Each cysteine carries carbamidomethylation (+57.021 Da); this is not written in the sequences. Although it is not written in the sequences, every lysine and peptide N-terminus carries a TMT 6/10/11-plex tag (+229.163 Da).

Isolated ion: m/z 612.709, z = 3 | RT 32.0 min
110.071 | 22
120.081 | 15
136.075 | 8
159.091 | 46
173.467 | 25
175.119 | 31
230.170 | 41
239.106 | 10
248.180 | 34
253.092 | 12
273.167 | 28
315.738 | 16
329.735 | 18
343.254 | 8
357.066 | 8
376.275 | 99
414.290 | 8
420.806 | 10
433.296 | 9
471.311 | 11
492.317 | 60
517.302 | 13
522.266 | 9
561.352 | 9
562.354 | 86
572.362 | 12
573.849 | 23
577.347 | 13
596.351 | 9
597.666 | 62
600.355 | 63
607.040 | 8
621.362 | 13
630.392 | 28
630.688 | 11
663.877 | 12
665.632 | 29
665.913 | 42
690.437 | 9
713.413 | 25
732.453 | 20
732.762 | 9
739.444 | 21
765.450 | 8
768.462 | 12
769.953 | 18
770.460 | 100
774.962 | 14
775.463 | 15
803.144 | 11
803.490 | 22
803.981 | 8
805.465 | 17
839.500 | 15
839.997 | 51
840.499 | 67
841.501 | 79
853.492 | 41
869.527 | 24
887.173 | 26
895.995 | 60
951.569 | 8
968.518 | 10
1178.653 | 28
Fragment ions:
| m/z | ion |
|---|---|
| 120.081 | imm. F |
| 136.075 | imm. Y |
| 175.119 | y1 |
| 230.170 | tag ion |
| 329.735 | b2^2 |
| 492.317 | b5^2 |
| 573.849 | b6^2 |
| 577.347 | y5 |
| 607.040 | precursor-17^3 |
| 630.392 | b7^2 |
| 665.913 | b8^2 |
| 739.444 | b9^2 |
| 768.462 | y11^2 |
| 774.962 | b10^2 |
| 775.463 | b10^2 isotope |
| 853.492 | y7 |
| 968.518 | y8 |
| 1178.653 | y10 |
Sequence: AKPIDYLAFALR (99%)
Formula: C82[13C]8H144N18[15N]2O20
Share of listed intensity explained: 26%
Bonds covered: 10 of 11
Protein: Splicing factor Cactin (CTHT_0074270, G0SI28)
Location: 105-116
Species: Chaetomium thermophilum
Observed mass: 1835.105 Da

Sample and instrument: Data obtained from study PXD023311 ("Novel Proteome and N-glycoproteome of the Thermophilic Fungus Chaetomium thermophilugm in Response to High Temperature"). Sampled organism(s): Thermochaetoides thermophila. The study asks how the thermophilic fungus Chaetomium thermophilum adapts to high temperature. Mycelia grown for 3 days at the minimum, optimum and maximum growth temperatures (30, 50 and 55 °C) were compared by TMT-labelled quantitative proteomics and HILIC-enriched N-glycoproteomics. Experimental condition: strain: CGMCC 3.17990; material: mycelium; medium: CCM medium; time: 3 days growth; temperature: 30, 50 and 55 °C mixed in one TMT set; fraction: 17. For digestion, trypsin was used. Mass spectrometer Q Exactive Plus, fragmentation HCD.